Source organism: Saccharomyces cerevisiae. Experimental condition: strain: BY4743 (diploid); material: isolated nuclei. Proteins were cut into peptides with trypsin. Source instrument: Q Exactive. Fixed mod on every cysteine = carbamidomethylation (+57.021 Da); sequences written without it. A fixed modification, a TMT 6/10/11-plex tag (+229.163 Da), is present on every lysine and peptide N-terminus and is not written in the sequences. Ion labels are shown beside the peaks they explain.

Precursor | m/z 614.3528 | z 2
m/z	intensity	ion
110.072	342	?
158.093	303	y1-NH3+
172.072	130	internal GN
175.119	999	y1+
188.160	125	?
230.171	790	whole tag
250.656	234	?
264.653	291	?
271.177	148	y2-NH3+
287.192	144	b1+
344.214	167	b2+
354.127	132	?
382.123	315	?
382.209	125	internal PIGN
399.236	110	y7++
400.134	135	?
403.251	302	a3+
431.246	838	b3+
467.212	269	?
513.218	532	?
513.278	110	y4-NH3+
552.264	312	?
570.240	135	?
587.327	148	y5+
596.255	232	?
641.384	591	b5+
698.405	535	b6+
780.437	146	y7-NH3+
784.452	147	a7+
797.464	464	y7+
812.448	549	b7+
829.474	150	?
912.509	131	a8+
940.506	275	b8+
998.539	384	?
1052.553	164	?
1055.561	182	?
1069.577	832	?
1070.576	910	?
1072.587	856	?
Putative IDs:
1. GGSPIGNQLR | 0.99
Theoretical neutral mass: 1226.6934 Da
Mass error: -1.9 ppm
Species: Saccharomyces cerevisiae
Measured neutral mass: 1226.691 Da
Cleavage: one end was not made by the enzyme
Order taken from the database: P4-I5